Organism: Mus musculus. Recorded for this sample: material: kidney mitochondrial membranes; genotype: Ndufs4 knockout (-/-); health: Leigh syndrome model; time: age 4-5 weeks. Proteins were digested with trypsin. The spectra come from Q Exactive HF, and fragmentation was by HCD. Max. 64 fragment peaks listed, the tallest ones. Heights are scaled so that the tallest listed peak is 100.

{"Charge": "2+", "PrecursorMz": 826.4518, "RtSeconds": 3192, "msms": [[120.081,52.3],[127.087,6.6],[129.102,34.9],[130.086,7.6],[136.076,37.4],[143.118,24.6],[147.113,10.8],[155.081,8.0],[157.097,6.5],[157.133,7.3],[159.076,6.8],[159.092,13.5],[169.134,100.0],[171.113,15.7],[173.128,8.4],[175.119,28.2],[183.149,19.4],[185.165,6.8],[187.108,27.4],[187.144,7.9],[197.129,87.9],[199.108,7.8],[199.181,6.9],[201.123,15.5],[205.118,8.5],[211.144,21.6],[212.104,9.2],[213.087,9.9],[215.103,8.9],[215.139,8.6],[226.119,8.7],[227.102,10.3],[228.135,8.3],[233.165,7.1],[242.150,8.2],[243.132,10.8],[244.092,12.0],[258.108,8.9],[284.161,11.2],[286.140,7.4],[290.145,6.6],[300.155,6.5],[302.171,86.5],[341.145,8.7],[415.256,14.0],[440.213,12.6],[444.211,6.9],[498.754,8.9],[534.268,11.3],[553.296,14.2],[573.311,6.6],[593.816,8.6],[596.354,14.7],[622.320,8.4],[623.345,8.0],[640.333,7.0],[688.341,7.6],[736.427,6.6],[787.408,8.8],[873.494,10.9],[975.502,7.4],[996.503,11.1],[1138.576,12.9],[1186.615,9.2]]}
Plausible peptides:
* IPENVSLQDAAVLPVS (very high, 99%)
Modifications: none; Molecular formula: C73H122N18O25; Mass error: +3.7 ppm; Intensity explained: 28%; Cleavages seen: 8 of 15; Measured neutral mass: 1650.889 Da; Cleavage: one end was not made by the enzyme
Identified fragments: a2 (183.15), y2-18 (187.11), y2 (205.12), b2 (211.14), internal AAV (242.15), internal DAA (258.11), y3-18 (284.16), y3 (302.17), internal PEN (341.15), y4 (415.26), internal PENV (440.21), internal SLQD (444.21), b5 (553.30), b6-18 (622.32), b6 (640.33), b9 (996.50), b11 (1138.58)